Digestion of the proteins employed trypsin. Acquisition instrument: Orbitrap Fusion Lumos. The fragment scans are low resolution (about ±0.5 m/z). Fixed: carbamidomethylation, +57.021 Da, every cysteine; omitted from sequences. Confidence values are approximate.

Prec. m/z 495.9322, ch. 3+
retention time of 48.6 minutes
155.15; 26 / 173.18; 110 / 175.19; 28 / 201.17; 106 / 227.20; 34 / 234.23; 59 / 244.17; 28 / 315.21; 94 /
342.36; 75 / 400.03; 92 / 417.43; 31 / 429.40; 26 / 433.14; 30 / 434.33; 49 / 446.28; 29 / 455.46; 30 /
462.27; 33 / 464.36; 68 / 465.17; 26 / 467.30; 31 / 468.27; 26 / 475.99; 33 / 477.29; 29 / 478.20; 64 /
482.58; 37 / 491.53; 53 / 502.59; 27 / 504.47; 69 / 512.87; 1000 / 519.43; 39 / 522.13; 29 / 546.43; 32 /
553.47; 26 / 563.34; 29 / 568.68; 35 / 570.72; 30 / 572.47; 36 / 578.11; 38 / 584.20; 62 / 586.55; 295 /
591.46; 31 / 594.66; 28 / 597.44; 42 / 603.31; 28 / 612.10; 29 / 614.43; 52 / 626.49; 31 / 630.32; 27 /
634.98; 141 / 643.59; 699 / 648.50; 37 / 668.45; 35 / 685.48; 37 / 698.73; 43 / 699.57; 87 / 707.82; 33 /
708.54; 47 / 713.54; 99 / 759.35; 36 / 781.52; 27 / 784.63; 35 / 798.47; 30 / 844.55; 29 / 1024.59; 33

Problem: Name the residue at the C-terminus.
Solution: R (arginine).

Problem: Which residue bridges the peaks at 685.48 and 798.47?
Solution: Gap 112.99: leucine or isoleucine (L/I), residue mass 113.08.

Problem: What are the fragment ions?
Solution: 175.19 [y1], 614.43 [y5], 685.48 [y6], 798.47 [y7], 400.03 [y7^2], 464.36 [y8^2], 1024.59 [y9], 512.87 [y9^2], 586.55 [y10^2], 643.59 [y11^2], 201.17 [b2], 315.21 [b3], 462.27 [b4], 244.17 [y2-H2O], 173.18 [a2]

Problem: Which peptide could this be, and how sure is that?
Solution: AENFPELAPVRSR, confident

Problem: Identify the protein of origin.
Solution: Ankyrin-2 isoform X1 (ANK2, A0ABM5GJJ7), residues 2452 to 2464.

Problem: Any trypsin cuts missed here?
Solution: Count: 1. Location: after R11.

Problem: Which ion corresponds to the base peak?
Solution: It is y9^2 at m/z 512.87: the last 9 residues (PELAPVRSR), charge 2+.